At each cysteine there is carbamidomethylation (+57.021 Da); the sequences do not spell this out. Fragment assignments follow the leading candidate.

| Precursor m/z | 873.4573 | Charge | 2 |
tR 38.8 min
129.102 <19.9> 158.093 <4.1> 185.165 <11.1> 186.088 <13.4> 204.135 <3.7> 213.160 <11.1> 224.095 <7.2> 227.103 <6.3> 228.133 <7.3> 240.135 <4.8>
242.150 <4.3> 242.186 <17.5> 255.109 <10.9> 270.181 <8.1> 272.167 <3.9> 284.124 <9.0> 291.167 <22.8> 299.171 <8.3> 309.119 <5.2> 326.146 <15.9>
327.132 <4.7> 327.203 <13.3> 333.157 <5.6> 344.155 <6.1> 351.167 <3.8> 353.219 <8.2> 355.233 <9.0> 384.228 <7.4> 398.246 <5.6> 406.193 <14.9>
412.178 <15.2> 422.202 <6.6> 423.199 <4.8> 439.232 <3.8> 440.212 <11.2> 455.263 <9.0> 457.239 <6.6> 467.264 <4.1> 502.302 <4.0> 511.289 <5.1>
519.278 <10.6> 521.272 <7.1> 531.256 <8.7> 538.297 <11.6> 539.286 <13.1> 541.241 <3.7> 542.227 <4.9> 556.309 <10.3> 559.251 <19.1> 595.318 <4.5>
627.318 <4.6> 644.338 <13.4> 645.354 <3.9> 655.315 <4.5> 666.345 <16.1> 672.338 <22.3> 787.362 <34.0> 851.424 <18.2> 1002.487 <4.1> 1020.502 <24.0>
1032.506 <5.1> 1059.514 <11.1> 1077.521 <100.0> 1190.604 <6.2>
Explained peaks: -
Peptide matches: unassigned
Observed mass: 1744.900 Da

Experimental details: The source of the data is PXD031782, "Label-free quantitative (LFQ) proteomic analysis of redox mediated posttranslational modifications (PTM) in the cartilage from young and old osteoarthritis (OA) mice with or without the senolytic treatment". The sample was taken from Mus musculus. The study asks whether intra-articular senolytic treatment (UBX0101, a p53/MDM2 interaction inhibitor) changes oxidative post-translational modifications (advanced glycation and lipoxidation end products) and protein abundance in knee joint cartilage of young and aged mice with surgically induced osteoarthritis. Young (10 week) and aged (19 month) male mice received anterior cruciate ligament transection and then vehicle or UBX0101 injections, and cartilage proteins were analysed by label-free proteomics. Conditions of this sample: strain: C57BL/6; material: knee joint cartilage; health: osteoarthritis (anterior cruciate ligament transection). Protease: trypsin. MS used: Q Exactive HF.